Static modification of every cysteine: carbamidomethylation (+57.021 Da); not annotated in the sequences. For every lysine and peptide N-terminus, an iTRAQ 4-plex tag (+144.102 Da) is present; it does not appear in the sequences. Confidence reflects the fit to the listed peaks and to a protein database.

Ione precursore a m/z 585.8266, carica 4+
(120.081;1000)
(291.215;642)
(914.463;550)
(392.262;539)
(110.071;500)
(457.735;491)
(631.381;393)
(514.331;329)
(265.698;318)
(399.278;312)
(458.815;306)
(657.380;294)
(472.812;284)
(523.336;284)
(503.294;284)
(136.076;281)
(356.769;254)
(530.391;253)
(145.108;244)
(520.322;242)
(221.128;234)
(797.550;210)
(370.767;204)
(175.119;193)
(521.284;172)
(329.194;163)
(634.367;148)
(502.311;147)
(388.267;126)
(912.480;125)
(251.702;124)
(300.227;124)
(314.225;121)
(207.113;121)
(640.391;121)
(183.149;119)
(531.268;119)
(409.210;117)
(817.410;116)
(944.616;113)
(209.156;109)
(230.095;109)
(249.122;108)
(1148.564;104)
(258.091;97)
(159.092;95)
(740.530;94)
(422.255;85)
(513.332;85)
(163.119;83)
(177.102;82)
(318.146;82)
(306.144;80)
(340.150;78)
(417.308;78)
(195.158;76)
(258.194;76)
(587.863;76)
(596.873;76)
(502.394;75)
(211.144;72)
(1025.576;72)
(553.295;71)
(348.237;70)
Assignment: KLPLGFTFSFPCHQTK
Confidence in the match: confident
Elemental formula: C102[13C]9H170N25[15N]3O25S
Error: -2.2 ppm
Protein match: Hexokinase-2 (Hk2, O08528)
Position in protein: 147-162
Taxon: Mus musculus
Measured neutral mass: 2339.277 Da
Interpreted peaks:
(120.081;1000) "F immonium"
(291.215;642) "y1"
(914.463;550) "y6"
(392.262;539) "y2"
(110.071;500) "H immonium"
(457.735;491) "y6^2+"
(631.381;393) "b9-H2O^2+"
(514.331;329) "b7-H2O^2+"
(265.698;318) "b2^2+"
(399.278;312) "b5^2+"
(458.815;306) "?"
(657.380;294) "y4"
(472.812;284) "b6^2+"
(523.336;284) "b7^2+"
(503.294;284) "y3-NH3"
(136.076;281) "?"
(356.769;254) "?"
(530.391;253) "b2"
(145.108;244) "tag ion"
(520.322;242) "y3"
(221.128;234) "internal-FT-CO"
(797.550;210) "b5"
(370.767;204) "b4^2+"
(175.119;193) "?"
(521.284;172) "?"
(329.194;163) "y4^2+"
(634.367;148) "?"
(502.311;147) "y3-H2O"
(388.267;126) "?"
(912.480;125) "?"
(251.702;124) "?"
(300.227;124) "?"
(314.225;121) "b3^2+"
(207.113;121) "?"
(640.391;121) "b9^2+"
(183.149;119) "internal-LP-CO"
(531.268;119) "y7^2+"
(409.210;117) "y5^2+"
(817.410;116) "y5"
(944.616;113) "b6"
(209.156;109) "b1^2+"
(230.095;109) "internal-PC-CO"
(249.122;108) "internal-FT"
(1148.564;104) "y8"
(258.091;97) "internal-PC"
(159.092;95) "?"
(740.530;94) "b4"
(422.255;85) "?"
(513.332;85) "?"
(163.119;83) "?"
(177.102;82) "?"
(318.146;82) "?"
(306.144;80) "internal-GFT"
(340.150;78) "?"
(417.308;78) "b1"
(195.158;76) "?"
(258.194;76) "?"
(587.863;76) "b8-H2O^2+"
(596.873;76) "b8^2+"
(502.394;75) "a2"
(211.144;72) "internal-LP"
(1025.576;72) "?"
(553.295;71) "?"
(348.237;70) "?"

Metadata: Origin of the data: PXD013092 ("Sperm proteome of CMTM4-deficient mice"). Sample from Mus musculus. Recorded for this sample: material: sperm; itraq mix: Cmtm4 knockout and wild type. Enzymatic digestion was performed using trypsin. For these measurements the instrument was Q Exactive.